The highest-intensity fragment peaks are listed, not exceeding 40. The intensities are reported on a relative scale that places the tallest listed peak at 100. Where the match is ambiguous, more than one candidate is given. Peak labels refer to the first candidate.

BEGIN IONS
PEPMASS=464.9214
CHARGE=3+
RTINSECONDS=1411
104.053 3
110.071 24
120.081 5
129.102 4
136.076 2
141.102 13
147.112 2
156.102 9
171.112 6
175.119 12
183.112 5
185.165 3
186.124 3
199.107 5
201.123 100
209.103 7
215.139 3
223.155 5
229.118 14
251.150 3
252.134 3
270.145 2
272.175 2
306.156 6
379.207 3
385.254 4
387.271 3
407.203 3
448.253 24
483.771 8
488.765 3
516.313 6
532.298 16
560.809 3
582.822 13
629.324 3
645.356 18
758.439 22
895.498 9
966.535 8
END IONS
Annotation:
201.123  a2
448.253  y7²⁺
110.071  Imm-H
758.439  y6
645.356  y5
532.298  y9²⁺
229.118  b2
582.822  y10²⁺
175.119  y1
895.498  y7
966.535  y8
483.771  y8²⁺
209.103  int(AH)
171.112  int(TP-CO)
306.156  int(PAH)
516.313  y4
199.107  int(TP)
223.155  int(HI-CO)
251.150  int(HI)
407.203  int(TPAH)
387.271  y3
215.139  int(IT)
252.134  int(TPA-H2O)
270.145  int(TPA)
Possible peptides:
1) DITPAHIEEIVR (0.99)
PTMs: none
Molecular formula: C61H101N17O20
Theoretical neutral mass: 1391.7409 Da
Precursor mass error: +1.1 ppm
Bond coverage: 9 of 11
Protein: Pyruvate synthase subunit PorA (porA, P56810)
Location: 353-364
Neutral mass: 1391.742 Da

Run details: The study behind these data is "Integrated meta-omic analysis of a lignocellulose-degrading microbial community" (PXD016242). Cleaved with trypsin. Mass spectrometer: Q Exactive. Fragmentation method: HCD.